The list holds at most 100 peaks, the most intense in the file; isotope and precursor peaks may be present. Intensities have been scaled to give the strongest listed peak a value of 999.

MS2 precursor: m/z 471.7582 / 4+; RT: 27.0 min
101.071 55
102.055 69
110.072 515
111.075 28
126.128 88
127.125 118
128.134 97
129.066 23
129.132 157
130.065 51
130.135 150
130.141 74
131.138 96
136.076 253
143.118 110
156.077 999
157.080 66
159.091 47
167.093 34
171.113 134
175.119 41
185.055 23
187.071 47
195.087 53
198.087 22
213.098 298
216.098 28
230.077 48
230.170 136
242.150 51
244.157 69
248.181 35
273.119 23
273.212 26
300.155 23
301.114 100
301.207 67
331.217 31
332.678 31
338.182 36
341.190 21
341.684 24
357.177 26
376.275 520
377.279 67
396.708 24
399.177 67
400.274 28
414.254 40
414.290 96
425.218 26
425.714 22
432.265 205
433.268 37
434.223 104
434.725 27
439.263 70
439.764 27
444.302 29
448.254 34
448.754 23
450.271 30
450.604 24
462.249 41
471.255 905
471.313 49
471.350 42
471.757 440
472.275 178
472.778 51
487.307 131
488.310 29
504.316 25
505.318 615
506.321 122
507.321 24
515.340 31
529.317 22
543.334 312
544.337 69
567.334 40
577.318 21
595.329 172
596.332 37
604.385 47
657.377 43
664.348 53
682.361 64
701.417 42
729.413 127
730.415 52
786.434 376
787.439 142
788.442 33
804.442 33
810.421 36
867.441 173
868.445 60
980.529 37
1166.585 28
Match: [+229.1629]-TTYSQGLADNVEK[+229.1629]
How sure: high, 99%
Calculated monoisotopic mass: 1883.0042 Da
Precursor mass error: -0.3 ppm
Share of listed intensity explained: 43%
Bonds covered: 11 of 12
Protein match: Branched-chain amino acid ABC transporter substrate-binding protein (DQK91_04950, A0A6P1ZNW6)
Species: Oceanidesulfovibrio marinus
Residues whose order the peaks leave open: A8-D9
Peak labels: 505.318 y2, 376.275 y1, 471.757 precursor 4+, 136.076 imm(Y), 432.265 b2, 867.441 b6, 595.329 b3, 129.132 reporter ion, 130.135 reporter ion, 230.170 whole tag, 487.307 y2-H2O, 506.321 y2 iso1, 127.125 reporter ion, 301.114 int(ADN), 128.134 reporter ion, 131.138 reporter ion, 126.128 reporter ion, 130.141 reporter ion, 244.157 y2-H2O 2+, 102.055 imm(E), 377.279 y1 iso1, 682.361 b4, 868.445 b6 iso1, 101.071 imm(Q), 664.348 b4-H2O, 242.150 int(GLA), 604.385 y3, 414.254 b2-H2O, 567.334 a3, 596.332 b3 iso1, 433.268 b2 iso1, 980.529 b7, 810.421 b5, 331.217 b1, 488.310 y2-H2O iso1, 1166.585 b9, 357.177 int(GLAD), 507.321 y2 iso2, 273.119 int(SQG), 300.155 int(LAD), 577.318 b3-H2O

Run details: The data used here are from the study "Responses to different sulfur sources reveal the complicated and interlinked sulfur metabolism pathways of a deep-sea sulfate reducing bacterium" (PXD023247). This one is from Oceanidesulfovibrio marinus. Sample details: run type: fraction series; strain: CS1; material: cells. Proteins were cut into peptides with trypsin. Spectra from Q Exactive Plus, fragmentation method HCD.